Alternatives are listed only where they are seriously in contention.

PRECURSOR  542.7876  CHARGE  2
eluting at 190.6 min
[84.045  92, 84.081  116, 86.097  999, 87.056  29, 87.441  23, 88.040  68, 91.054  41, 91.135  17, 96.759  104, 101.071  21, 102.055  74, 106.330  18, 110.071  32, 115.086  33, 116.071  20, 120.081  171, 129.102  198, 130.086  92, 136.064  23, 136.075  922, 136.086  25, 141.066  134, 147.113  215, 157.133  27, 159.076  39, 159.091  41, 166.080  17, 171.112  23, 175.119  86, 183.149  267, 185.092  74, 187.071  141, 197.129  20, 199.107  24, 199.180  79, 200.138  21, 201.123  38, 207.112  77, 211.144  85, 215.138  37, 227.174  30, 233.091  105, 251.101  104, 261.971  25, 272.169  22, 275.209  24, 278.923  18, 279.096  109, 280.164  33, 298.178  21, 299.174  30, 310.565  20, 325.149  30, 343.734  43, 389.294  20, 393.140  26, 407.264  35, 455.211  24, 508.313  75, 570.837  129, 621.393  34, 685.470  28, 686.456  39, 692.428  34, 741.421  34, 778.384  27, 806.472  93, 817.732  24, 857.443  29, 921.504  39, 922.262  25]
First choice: YDNALTFIK
Reliability: firm, 99%
Modified residues: none | Elemental formula: C51H77N11O15 | Calculated monoisotopic mass: 1083.5601 Da | Precursor error: +0.5 ppm | Matched intensity: 58% | Backbone bonds with an ion: 7 of 8 | From protein: Signal recognition particle subunit SRP72 (TRIADDRAFT_58632, B3S385) | Residues: 61-69 | Observed mass: 1083.561 Da | Order taken from the database: F7-I8
Assignments: imm K-NH3 84.081, imm L/I 86.097, imm N 87.056, imm D 88.040, imm F 120.081, y1-H2O 129.102, y1-NH3 130.086, imm Y 136.075, y1 147.113, internal-LT-H2O 197.129, internal-LT 215.138, a2 251.101, b2 279.096, b3 393.140, y3 407.264, y4 508.313, y5 621.393, y6 692.428, y7 806.472, y8 921.504

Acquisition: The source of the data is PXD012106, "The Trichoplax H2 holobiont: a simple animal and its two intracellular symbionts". The sample was prepared from Trichoplax sp. H2. Sample conditions: material: whole animals. Cleaved with trypsin. MS instrument: Q Exactive | fragmentation: HCD.